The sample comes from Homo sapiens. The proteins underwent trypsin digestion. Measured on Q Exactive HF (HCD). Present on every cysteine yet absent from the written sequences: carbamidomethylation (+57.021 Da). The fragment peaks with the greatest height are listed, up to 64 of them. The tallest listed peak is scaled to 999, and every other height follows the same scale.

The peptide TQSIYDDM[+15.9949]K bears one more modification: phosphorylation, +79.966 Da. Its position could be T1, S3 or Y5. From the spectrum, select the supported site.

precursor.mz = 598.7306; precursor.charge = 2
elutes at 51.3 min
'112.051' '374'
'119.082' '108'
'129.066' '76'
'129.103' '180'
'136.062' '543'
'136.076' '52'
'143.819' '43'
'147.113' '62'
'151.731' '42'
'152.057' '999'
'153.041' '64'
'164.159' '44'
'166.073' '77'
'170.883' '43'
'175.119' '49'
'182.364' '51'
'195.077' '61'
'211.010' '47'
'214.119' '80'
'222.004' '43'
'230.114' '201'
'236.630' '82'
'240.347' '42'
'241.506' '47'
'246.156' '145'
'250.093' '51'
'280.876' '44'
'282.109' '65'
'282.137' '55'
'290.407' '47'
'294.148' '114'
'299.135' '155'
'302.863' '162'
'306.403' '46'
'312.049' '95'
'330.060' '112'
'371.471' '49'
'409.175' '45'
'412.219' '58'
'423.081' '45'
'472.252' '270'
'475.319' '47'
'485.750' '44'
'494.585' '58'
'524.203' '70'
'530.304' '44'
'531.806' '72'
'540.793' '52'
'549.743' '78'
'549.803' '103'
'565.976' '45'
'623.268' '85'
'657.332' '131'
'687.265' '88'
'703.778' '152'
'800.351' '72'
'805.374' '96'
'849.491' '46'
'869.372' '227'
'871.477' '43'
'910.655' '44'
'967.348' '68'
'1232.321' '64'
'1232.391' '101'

Position of the modification: S3. Written out: TQS[+79.9663]IYDDM[+15.9949]K. It is S3, and not T1, that fits b(2) at 230.114 and y(7) at 967.348. For y(5) at 687.265 and y(6) at 800.351, S3 gives a match and placement on Y5 gives none.

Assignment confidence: 0.99
Assigned peaks: 147.11 [y(1)], 294.15 [y(2)], 409.18 [y(3)], 524.20 [y(4)], 687.27 [y(5)], 800.35 [y(6)], 967.35 [y(7)], 230.11 [b(2)], 129.10 [y(1)-H2O], 623.27 [y(5)-CH4SO], 869.37 [y(7)-H3PO4], 299.14 [b(3)-H3PO4], 412.22 [b(4)-H3PO4], 549.74 [p-H3PO4^2+], 136.08 [imm(Y)]